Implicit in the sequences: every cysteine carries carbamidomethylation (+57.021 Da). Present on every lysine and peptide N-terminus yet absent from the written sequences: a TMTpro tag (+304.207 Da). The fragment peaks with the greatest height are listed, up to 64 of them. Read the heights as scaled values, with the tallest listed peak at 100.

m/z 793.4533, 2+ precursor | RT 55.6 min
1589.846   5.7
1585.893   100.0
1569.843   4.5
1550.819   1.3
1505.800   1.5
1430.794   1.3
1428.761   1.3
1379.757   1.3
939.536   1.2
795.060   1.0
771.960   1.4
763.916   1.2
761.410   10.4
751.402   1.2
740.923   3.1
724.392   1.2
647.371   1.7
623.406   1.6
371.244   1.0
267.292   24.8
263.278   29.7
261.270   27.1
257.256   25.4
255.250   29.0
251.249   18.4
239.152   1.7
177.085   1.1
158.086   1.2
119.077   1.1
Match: ENVSTQATK, strong
Calculated mass: 1584.8968 Da; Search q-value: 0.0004; Taxon: Cricetulus griseus; Residues the ladder does not order: E1-V3, S4-Q6, A7-K9
Ion assignments: 647.371: b3, 623.406: y3, 939.536: y6

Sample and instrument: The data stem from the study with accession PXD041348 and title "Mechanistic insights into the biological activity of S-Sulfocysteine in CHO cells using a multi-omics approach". The sample comes from Cricetulus griseus. Recorded for this sample: run type: fraction series; strain: CHO-K1 GS; material: cells; extract: tryptic peptides, high pH reversed-phase fraction; fraction: fraction 2. The protease used was trypsin. Tandem mass spectra were obtained on timsTOF Pro.